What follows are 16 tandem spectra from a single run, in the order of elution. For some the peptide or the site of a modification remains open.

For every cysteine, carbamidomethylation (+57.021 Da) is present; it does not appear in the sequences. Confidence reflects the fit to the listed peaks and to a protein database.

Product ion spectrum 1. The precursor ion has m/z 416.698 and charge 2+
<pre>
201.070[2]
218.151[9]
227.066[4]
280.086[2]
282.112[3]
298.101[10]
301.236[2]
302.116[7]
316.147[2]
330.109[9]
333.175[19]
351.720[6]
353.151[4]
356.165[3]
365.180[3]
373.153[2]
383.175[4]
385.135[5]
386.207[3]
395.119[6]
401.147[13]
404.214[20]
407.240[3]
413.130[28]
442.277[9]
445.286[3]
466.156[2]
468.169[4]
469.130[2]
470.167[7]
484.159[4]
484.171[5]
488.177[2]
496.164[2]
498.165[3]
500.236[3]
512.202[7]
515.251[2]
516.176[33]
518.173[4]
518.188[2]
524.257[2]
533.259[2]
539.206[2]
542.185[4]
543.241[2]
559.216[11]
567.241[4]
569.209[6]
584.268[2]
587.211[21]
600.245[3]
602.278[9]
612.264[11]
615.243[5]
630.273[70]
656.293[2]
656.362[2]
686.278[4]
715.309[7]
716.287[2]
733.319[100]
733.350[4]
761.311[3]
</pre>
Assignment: VMS(-h2o)EADAK (0.80); else VMSE(-h2o)ADAK (0.05)
Positional isomers that this scan does not fully resolve.
What each peak is (top candidate): 218.151 y2, 333.175 y3, 404.214 y4, 533.259 y5, 602.278 y6, 733.319 y7, 615.243 b6, 686.278 b7, 316.147 y3-NH3, 386.207 y4-H2O, 515.251 y5-H2O, 584.268 y6-H2O, 715.309 y7-H2O, 716.287 y7-NH3, 330.109 internal MS(-h2o)E, 385.135 internal S(-h2o)EAD, 401.147 internal MS(-h2o)EA

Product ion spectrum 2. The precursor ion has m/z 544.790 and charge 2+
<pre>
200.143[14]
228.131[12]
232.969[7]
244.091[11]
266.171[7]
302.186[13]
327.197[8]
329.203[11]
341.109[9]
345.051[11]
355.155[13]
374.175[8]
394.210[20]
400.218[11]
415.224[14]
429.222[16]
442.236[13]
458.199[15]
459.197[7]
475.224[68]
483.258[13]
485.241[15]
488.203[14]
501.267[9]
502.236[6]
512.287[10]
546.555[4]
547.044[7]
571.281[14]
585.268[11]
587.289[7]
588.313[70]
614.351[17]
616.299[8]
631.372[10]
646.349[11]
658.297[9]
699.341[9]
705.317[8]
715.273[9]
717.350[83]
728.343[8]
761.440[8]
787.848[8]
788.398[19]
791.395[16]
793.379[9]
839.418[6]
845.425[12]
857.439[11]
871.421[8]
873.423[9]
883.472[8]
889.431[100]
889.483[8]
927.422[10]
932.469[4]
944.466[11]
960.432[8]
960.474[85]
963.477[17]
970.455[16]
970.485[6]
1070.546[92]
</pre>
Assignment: KATAELQN(deam)GR (0.95)
Explained intensity: 51%
What each peak is: 475.224 y4, 588.313 y5, 717.350 y6, 788.398 y7, 889.431 y8, 960.474 y9, 200.143 b2, 501.267 b5, 614.351 b6, 857.439 b8, 429.222 b8^2, 458.199 y4-NH3, 571.281 y5-NH3, 699.341 y6-H2O, 871.421 y8-H2O, 483.258 b5-H2O, 839.418 b8-H2O, 244.091 internal QN(deam)

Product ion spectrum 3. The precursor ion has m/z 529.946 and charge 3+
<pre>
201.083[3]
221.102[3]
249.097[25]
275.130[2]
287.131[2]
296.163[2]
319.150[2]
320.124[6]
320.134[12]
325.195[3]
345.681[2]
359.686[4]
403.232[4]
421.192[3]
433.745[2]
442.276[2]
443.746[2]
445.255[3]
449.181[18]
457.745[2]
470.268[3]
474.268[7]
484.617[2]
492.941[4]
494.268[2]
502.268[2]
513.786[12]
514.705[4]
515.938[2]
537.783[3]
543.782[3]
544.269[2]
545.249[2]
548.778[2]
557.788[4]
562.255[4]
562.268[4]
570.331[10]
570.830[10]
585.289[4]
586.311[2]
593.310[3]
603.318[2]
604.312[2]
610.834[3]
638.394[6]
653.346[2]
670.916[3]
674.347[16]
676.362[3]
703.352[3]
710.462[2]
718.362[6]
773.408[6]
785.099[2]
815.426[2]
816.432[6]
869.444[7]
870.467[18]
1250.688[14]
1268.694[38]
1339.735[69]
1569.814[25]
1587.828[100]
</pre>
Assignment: (pyro)-EHAELRPVAEAVER (0.75)
What each peak is: 403.232 y3, 474.268 y4, 603.318 y5, 674.347 y6, 773.408 y7, 870.467 y8, 513.786 y9^2, 570.331 y10^2, 1268.694 y11, 1339.735 y12, 249.097 b2, 320.134 b3, 449.181 b4, 562.268 b5, 718.362 b6, 359.686 b6^2, 815.426 b7, 457.745 b8^2, 557.788 b10^2, 593.310 b11^2, 287.131 y2-NH3, 585.289 y5-H2O, 1250.688 y11-H2O, 548.778 b10-H2O^2, 221.102 a2, 1587.828 prec, 570.830 y10^2+i

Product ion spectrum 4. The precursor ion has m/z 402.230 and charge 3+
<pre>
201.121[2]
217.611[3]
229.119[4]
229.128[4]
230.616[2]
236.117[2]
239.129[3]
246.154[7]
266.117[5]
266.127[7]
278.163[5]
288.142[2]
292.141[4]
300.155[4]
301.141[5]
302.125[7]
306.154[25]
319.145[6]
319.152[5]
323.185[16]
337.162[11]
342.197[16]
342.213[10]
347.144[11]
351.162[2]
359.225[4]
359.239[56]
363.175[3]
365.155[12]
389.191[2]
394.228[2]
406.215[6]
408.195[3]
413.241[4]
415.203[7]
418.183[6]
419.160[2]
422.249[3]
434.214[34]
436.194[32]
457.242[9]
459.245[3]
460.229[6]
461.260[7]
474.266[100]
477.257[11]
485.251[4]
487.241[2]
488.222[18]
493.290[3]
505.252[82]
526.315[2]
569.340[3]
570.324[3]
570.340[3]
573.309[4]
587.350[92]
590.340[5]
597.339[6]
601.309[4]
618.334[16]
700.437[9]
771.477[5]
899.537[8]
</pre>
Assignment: PAHQAIIDLAR (0.99)
Explained intensity: 73%; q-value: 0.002
What each peak is: 246.154 y2, 359.239 y3, 474.266 y4, 587.350 y5, 700.437 y6, 771.477 y7, 899.537 y8, 306.154 b3, 434.214 b4, 217.611 b4^2, 505.252 b5, 618.334 b6, 229.128 y2-NH3, 342.213 y3-NH3, 457.242 y4-NH3, 569.340 y5-H2O, 570.324 y5-NH3, 288.142 b3-H2O, 487.241 b5-H2O, 488.222 b5-NH3, 601.309 b6-NH3, 278.163 a3, 477.257 a5, 590.340 a6, 201.121 internal ID-CO, 229.119 internal ID, 266.127 internal HQ, 300.155 internal DLA, 337.162 internal AHQ, 413.241 internal AIID

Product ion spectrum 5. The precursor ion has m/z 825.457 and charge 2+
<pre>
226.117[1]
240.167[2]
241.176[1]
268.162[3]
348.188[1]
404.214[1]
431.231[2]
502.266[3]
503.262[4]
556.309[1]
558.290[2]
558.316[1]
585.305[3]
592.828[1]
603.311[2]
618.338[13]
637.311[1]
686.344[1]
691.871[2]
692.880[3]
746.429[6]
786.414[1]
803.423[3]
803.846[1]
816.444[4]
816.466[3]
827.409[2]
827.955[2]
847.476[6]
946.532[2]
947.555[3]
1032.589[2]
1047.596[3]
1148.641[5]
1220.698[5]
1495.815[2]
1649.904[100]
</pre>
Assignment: PGIYATTVTKPAQFR (0.99)
Explained intensity: 84%; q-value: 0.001
What each peak is: 618.338 y5, 746.429 y6, 847.476 y7, 946.532 y8, 1047.596 y9, 1148.641 y10, 691.871 y12^2, 1495.815 y13, 268.162 b3, 431.231 b4, 502.266 b5, 603.311 b6, 803.423 b8, 1032.589 b10, 585.305 b6-H2O, 686.344 b7-H2O, 556.309 b11-H2O^2, 240.167 a3, 816.444 prec-H2O^2, 1649.904 prec, 348.188 internal IYA

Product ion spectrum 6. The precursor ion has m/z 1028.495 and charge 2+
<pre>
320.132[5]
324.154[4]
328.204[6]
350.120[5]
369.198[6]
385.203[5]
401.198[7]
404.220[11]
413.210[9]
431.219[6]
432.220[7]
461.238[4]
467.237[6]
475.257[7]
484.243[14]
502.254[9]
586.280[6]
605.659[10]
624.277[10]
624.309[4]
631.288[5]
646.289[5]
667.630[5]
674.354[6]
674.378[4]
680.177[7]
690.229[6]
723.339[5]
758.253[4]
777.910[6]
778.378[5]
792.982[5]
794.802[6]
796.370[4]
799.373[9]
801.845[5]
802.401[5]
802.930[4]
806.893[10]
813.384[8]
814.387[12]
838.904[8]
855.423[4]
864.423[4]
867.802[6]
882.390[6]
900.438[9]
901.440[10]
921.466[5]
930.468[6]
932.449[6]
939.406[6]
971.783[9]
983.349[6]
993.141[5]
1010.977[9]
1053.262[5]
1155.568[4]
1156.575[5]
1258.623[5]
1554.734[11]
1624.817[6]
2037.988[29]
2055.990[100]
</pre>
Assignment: TDTIAPEATPEGAEAGQ(deam)AGIR (0.75)
What each peak is: 802.401 y8, 930.468 y10, 1156.575 y12, 1554.734 y16, 813.384 y17^2, 431.219 b4, 502.254 b5, 799.373 b8, 900.438 b9, 328.204 y3-NH3, 855.423 y9-H2O, 413.210 b4-H2O, 484.243 b5-H2O, 2055.990 prec

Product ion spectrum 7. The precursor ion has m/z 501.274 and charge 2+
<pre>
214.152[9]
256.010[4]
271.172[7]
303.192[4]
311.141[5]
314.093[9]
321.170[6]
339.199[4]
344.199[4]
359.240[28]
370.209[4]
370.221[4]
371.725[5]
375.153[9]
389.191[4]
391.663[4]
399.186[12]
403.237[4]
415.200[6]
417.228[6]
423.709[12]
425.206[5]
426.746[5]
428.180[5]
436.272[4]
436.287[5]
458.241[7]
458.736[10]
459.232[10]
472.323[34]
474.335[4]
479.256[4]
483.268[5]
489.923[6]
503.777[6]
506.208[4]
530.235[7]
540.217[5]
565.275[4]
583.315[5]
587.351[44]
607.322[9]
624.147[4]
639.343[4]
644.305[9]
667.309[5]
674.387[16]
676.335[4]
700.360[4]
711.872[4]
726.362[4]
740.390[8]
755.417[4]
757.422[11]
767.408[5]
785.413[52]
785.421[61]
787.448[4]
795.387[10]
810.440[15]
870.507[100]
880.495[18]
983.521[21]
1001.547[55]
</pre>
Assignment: MLT(-h2o)SDLALR (0.90)
Explained intensity: 44%; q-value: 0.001
What each peak is: 359.240 y3, 472.323 y4, 587.351 y5, 674.387 y6, 757.422 y7, 870.507 y8, 415.200 b4, 530.235 b5, 271.172 y2-NH3, 740.390 y7-NH3, 370.209 y7-H2O^2, 426.746 y8-H2O^2, 1001.547 prec, 399.186 internal LT(-h2o)SD

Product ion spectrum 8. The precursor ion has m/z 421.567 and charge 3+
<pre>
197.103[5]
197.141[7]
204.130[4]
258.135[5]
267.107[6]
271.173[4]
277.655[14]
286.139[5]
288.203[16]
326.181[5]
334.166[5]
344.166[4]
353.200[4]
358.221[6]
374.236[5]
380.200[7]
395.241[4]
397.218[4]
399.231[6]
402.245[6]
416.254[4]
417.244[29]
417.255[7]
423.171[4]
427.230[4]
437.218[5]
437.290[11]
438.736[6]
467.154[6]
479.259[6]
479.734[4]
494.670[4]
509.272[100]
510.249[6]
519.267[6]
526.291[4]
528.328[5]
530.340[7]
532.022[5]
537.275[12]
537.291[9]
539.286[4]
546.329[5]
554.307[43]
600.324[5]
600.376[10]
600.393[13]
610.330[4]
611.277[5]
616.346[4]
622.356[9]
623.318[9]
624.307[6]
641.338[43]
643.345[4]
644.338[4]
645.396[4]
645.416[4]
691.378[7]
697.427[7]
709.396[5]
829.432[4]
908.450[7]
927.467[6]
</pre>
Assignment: QLLGD(-h2o)ISHELR (0.70); else QLLGDIS(-h2o)HELR (0.10)
Positional isomers that this scan does not fully resolve.
What each peak is (top candidate): 288.203 y2, 417.244 y3, 554.307 y4, 277.655 y4^2, 641.338 y5, 908.450 y8, 509.272 b5, 622.356 b6, 709.396 b7, 271.173 y2-NH3, 399.231 y3-H2O, 537.275 y4-NH3, 623.318 y5-H2O, 624.307 y5-NH3, 691.378 b7-H2O, 829.432 b8-NH3, 479.734 b9-NH3^2, 267.107 internal HE

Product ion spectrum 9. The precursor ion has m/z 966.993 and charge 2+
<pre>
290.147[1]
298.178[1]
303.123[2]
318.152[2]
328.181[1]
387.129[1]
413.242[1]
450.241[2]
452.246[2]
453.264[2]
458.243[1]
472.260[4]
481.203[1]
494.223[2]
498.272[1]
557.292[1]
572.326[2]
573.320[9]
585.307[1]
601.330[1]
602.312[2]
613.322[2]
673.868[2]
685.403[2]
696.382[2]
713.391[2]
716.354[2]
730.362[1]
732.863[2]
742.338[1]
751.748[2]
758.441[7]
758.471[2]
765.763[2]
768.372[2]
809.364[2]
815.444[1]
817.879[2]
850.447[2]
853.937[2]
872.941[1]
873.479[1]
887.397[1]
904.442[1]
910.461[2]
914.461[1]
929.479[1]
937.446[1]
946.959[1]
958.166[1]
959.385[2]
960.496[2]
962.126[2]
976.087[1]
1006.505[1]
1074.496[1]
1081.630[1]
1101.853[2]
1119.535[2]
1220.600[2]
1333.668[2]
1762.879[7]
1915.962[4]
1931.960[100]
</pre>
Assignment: IGGPFQLTDMN(deam)GKPVTEK (0.98)
Explained intensity: 20%; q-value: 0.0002
What each peak is: 573.320 y5, 758.441 y7, 873.479 y8, 1119.535 y10, 1220.600 y11, 1333.668 y12, 1762.879 y16, 910.461 y17^2, 472.260 b5, 713.391 b7, 929.479 b9, 872.941 y16-H2O^2, 696.382 b7-NH3, 685.403 a7

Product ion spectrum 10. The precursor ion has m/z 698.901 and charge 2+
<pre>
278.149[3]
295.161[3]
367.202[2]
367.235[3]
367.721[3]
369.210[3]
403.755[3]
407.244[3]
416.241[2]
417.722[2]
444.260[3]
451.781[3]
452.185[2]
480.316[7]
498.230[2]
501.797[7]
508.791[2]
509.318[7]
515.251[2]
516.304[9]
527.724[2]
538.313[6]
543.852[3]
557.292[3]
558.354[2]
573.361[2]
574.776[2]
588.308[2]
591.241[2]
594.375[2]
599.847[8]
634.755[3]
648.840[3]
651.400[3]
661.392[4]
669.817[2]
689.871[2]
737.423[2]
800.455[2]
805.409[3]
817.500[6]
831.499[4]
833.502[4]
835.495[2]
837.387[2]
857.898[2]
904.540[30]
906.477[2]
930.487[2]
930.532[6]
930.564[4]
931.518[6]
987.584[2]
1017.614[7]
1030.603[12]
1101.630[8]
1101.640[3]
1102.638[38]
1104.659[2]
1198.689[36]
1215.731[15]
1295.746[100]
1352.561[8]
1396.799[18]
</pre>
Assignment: TPPAVNRPVVALY (0.99)
Explained intensity: 63%; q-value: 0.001
What each peak is: 295.161 y2, 661.392 y6, 817.500 y7, 931.518 y8, 1030.603 y9, 1101.640 y10, 1198.689 y11, 599.847 y11^2, 1295.746 y12, 367.202 b4, 516.304 b10^2, 1102.638 b11, 1215.731 b12, 800.455 y7-NH3, 278.149 b3-H2O, 1396.799 prec, 367.235 internal PVVA, 480.316 internal PVVAL, 538.313 internal PAVNR

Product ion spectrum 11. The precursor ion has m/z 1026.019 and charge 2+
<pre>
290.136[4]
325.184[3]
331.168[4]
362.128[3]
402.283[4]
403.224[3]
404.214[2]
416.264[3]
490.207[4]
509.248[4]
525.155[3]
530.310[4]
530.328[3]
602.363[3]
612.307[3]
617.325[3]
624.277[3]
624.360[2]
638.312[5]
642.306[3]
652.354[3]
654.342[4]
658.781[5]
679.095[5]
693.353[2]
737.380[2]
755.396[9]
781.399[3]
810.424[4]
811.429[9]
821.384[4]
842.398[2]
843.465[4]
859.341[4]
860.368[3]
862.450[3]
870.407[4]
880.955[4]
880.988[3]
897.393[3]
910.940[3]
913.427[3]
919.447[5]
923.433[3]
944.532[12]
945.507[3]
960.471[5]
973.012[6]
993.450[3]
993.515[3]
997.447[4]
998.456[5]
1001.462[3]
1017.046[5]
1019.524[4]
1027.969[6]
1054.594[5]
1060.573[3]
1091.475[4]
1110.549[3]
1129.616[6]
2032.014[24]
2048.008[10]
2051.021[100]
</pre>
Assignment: LSETPGAVSVISQ(deam)ESYINR (0.35); else LSETPGAVSVISQESYIN(deam)R (0.05)
Positional isomers that this scan does not fully resolve.
What each peak is (top candidate): 652.354 y5, 781.399 y6, 997.447 y8, 1110.549 y9, 755.396 b8, 1054.594 b11, 960.471 y18-H2O^2, 638.312 b7-H2O, 737.380 b8-H2O, 998.456 y8+i

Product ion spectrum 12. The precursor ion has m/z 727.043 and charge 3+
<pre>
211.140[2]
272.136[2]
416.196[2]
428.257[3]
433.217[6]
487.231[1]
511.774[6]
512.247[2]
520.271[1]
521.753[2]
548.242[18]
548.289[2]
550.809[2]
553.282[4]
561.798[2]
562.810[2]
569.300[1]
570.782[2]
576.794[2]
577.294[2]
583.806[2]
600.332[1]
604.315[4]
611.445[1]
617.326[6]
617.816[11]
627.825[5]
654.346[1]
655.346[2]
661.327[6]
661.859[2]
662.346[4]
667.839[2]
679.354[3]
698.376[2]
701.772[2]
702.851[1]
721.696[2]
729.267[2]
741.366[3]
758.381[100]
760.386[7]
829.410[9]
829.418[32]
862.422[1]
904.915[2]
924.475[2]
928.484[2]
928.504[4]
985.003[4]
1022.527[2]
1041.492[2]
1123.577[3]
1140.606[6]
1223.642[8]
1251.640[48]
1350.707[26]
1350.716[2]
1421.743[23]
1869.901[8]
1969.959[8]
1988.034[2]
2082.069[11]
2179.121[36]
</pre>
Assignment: PLVYSHPEVTQVAPLDGSGGR (0.99)
Explained intensity: 77%; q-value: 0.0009
What each peak is: 433.217 y5, 548.242 y6, 661.327 y7, 758.381 y8, 829.418 y9, 928.484 y10, 1869.901 y18, 985.003 y19^2, 2082.069 y20, 1022.527 b9, 511.774 b9^2, 1123.577 b10, 1251.640 b11, 1350.707 b12, 1421.743 b13, 272.136 y3-NH3, 570.782 y12-NH3^2, 679.354 b6-H2O, 553.282 b10-H2O^2, 617.816 b11-NH3^2, 1223.642 a11, 2179.121 prec, 487.231 internal VYSH, 654.346 internal PEVTQV

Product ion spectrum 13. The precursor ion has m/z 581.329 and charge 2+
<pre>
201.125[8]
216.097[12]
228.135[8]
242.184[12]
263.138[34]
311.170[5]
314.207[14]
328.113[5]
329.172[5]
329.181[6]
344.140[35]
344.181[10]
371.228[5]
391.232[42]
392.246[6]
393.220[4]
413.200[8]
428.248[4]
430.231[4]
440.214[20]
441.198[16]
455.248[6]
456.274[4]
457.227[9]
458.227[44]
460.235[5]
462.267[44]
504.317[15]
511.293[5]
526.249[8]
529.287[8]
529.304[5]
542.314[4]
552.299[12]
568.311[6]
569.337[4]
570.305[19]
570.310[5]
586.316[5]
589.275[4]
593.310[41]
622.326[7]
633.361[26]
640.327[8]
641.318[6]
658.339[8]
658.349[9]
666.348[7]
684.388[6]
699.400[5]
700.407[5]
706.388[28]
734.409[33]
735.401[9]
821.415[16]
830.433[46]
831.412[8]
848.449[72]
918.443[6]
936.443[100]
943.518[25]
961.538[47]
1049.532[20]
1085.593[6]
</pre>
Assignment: SLINTEIKPF (0.99)
Explained intensity: 47%; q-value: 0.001
What each peak is: 263.138 y2, 391.232 y3, 504.317 y4, 633.361 y5, 734.409 y6, 848.449 y7, 961.538 y8, 201.125 b2, 314.207 b3, 428.248 b4, 529.304 b5, 658.339 b6, 830.433 y7-H2O, 831.412 y7-NH3, 943.518 y8-H2O, 511.293 b5-H2O, 640.327 b6-H2O, 641.318 b6-NH3, 311.170 internal INT-H2O, 329.181 internal INT, 344.181 internal TEI, 371.228 internal EIK, 458.227 internal INTE

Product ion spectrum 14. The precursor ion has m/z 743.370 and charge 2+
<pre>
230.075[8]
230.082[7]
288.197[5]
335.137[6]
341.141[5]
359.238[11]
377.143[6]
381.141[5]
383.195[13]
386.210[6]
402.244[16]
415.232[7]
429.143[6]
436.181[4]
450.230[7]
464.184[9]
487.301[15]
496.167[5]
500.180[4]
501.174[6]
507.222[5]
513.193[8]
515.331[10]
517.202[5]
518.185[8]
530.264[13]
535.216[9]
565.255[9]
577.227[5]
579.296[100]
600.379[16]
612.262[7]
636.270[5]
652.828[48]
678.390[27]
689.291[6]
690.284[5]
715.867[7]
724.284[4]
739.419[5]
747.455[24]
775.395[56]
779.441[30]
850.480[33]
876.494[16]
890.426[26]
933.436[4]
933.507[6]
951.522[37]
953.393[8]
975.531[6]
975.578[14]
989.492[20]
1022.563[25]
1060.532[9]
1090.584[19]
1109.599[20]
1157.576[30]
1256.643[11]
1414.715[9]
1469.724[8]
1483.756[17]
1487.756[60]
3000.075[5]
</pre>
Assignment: NN(deam)FSATATYLLNR (0.65); else N(deam)NFSATATYLLNR (0.35)
Positional isomers that this scan does not fully resolve.
What each peak is (top candidate): 402.244 y3, 515.331 y4, 678.390 y5, 779.441 y6, 850.480 y7, 951.522 y8, 1022.563 y9, 1109.599 y10, 1256.643 y11, 230.075 b2, 377.143 b3, 464.184 b4, 535.216 b5, 636.270 b6, 933.507 y8-H2O, 517.202 b5-H2O, 518.185 b5-NH3, 689.291 b7-H2O, 690.284 b7-NH3, 953.393 b9-H2O, 436.181 a4, 507.222 a5

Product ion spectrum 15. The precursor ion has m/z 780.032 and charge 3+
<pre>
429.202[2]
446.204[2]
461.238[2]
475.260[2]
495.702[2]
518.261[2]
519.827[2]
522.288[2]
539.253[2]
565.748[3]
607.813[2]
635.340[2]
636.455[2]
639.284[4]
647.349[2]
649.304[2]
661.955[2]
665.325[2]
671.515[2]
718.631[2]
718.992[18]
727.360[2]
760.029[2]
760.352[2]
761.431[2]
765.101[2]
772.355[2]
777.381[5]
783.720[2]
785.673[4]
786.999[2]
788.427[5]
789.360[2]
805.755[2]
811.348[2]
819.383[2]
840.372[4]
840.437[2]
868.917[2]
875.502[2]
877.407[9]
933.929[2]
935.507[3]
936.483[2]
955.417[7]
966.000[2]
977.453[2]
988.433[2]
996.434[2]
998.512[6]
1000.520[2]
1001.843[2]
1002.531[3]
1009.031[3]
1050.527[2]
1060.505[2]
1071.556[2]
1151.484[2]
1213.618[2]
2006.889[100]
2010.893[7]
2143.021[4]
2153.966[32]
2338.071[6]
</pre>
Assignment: no confident match

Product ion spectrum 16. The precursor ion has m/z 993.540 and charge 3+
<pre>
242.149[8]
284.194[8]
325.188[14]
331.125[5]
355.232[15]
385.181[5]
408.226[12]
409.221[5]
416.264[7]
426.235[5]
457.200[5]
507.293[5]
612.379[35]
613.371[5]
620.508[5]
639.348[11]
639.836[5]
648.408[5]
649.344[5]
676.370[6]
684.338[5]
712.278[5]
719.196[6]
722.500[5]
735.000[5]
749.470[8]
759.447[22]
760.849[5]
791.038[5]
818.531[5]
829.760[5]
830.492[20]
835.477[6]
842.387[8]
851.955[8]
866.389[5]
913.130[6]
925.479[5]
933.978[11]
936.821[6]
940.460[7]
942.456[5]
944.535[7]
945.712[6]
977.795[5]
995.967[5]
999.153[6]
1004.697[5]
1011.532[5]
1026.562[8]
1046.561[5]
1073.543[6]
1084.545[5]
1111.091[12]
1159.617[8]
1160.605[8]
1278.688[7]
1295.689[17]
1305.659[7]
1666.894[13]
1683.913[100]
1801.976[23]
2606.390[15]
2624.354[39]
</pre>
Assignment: AVLAPGTQTEN(deam)LVPVQTVNTNAFPVAGIR (0.55); else AVLAPGTQ(deam)TENLVPVQTVNTNAFPVAGIR (0.30)
Positional isomers that this scan does not fully resolve.
What each peak is (top candidate): 416.264 y4, 612.379 y6, 759.447 y7, 830.492 y8, 944.535 y9, 1159.617 y11, 1683.913 y16, 2624.354 y25, 284.194 b3, 355.232 b4, 1295.689 b13, 1666.894 y16-NH3, 1801.976 b18-H2O, 242.149 internal AGI, 325.188 internal PVQ, 426.235 internal PVQT, 639.348 internal PVQTVN

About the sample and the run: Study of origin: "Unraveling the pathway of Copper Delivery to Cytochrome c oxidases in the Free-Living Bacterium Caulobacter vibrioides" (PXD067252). Source species: Caulobacter vibrioides NA1000. Sample conditions: strain: NA1000; material: whole cells. Protein digestion was performed with trypsin. Acquisition was done on timsTOF Pro.